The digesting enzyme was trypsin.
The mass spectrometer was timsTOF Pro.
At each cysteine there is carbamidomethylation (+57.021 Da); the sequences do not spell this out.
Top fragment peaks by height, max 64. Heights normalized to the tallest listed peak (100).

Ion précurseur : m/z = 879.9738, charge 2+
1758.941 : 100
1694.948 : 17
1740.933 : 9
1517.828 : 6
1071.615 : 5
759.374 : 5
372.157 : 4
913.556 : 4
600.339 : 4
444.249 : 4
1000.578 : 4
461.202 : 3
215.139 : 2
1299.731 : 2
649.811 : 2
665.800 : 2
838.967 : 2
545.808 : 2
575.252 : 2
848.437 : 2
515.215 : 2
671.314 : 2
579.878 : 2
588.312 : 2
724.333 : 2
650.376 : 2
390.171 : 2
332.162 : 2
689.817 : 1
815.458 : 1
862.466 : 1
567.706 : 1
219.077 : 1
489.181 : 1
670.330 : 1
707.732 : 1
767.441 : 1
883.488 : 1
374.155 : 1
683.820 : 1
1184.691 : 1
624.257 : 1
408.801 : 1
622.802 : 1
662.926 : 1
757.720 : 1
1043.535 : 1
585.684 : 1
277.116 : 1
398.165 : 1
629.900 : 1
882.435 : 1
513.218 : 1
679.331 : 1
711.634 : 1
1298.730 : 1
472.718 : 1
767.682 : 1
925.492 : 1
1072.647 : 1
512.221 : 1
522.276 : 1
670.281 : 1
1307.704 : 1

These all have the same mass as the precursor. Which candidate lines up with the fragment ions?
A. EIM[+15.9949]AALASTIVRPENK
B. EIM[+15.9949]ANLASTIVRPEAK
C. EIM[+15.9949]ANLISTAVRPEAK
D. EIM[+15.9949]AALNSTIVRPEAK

Candidate B, EIM[+15.9949]ANLASTIVRPEAK. The number of matched b and y ions is 4 for A, 12 for B, 9 for C and 9 for D.

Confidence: confident
Peaks accounted for: [(215.139, "a2"), (372.157, "b3-H2O"), (390.171, "b3"), (444.249, "y4"), (461.202, "b4"), (575.252, "b5"), (600.339, "y5"), (670.330, "b6-H2O"), (671.314, "b6-NH3"), (759.374, "b7"), (815.458, "y15^2"), (913.556, "y8"), (1000.578, "y9"), (1071.615, "y10"), (1184.691, "y11"), (1298.730, "y12"), (1758.941, "p")]